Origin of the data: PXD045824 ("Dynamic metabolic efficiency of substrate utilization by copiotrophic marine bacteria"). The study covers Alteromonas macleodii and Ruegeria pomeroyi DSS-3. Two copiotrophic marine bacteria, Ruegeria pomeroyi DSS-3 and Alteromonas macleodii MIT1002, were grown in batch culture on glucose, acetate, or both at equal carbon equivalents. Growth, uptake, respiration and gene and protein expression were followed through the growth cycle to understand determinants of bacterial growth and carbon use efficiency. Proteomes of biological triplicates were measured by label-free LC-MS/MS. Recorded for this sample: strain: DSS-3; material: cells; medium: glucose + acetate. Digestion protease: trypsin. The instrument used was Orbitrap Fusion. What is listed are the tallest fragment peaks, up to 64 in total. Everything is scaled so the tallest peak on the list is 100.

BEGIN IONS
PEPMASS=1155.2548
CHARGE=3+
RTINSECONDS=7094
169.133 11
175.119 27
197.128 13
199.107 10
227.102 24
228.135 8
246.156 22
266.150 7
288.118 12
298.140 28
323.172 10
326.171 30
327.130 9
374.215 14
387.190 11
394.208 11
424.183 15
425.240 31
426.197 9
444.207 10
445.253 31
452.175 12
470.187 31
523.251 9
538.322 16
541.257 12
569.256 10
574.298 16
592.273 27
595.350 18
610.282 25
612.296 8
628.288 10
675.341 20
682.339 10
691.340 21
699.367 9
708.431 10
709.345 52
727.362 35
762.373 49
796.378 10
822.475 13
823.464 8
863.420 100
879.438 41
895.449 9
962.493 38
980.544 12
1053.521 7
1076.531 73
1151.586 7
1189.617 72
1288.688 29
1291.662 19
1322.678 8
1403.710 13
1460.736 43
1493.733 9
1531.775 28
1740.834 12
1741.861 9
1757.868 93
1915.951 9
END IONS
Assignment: VSEAGPSVPVEVLGLNGTPEAGDVLNVTSTEAQAR
P(correct): 99%
Chemical formula: C147H243N41O55
Explained intensity: 81%
From protein: Translation initiation factor IF-2 (infB, Q5LWL4)
Measured neutral mass: 3462.743 Da
Stretches of unproven order: V1-A4, P9-V12, L13-N16, G17-T18, P19-E20
Peak labels: 863.420 = y8 | 1757.868 = y17 | 1076.531 = y10 | 1189.617 = y11 | 709.345 = b8-18 | 762.373 = y7 | 1460.736 = y14 | 879.438 = y17^2 | 962.493 = y9 | 727.362 = b8 | 445.253 = y4 | 470.187 = internal PEAGD | 425.240 = internal VPVE | 326.171 = internal PVE | 1288.688 = y12 | 298.140 = b3-18 | 1531.775 = y15 | 175.119 = y1 | 610.282 = b7-18 | 227.102 = internal PE | 246.156 = y2 | 675.341 = y6 | 574.298 = y5 | 538.322 = internal PVEVL | 374.215 = y3 | 1403.710 = y13 | 197.128 = internal VP | 288.118 = internal SEA | 1740.834 = y17-17 | 541.257 = b6 | 169.133 = internal VP-28 | 387.190 = b4 | 569.256 = internal PEAGDV | 628.288 = b7 | 199.107 = internal TP | 444.207 = b5 | 426.197 = b5-18 | 1915.951 = y19 | 523.251 = b6-18 | 699.367 = a8 | 228.135 = internal LN | 1151.586 = b12